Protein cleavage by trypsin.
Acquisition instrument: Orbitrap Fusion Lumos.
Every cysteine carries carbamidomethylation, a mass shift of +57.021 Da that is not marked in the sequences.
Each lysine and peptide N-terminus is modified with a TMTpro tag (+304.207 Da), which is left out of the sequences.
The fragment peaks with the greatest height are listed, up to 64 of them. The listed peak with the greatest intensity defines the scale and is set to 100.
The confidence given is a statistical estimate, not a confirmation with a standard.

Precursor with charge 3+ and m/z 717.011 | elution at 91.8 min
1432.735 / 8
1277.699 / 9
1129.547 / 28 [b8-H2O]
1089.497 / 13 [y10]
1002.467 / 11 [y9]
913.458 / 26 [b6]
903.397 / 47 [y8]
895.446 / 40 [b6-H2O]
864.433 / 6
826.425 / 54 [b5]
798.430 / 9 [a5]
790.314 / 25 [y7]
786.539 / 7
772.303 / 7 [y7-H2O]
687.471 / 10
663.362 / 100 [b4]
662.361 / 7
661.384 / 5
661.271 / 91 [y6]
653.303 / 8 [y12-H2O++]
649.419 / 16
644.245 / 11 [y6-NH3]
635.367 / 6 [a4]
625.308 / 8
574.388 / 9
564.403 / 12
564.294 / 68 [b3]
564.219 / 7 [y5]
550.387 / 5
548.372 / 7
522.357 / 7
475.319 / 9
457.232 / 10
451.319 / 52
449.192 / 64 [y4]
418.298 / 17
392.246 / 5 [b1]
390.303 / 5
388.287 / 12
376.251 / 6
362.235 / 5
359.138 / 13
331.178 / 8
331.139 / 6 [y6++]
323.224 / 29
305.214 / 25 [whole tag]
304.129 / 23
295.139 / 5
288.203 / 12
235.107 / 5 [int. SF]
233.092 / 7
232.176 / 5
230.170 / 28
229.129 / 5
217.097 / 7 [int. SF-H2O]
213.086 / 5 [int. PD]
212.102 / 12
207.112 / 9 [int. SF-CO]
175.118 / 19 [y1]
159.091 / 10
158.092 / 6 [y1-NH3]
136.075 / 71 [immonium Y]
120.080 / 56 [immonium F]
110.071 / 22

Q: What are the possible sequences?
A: SGDVYSFSVLEPDGCGR
Reliability: 0.99
Close rivals: nothing close
Likely also present: GLVLVPTK (2+), giving y1 451.319, b2 475.319, b3 574.388, y3 649.419, b4 687.471, b5 786.539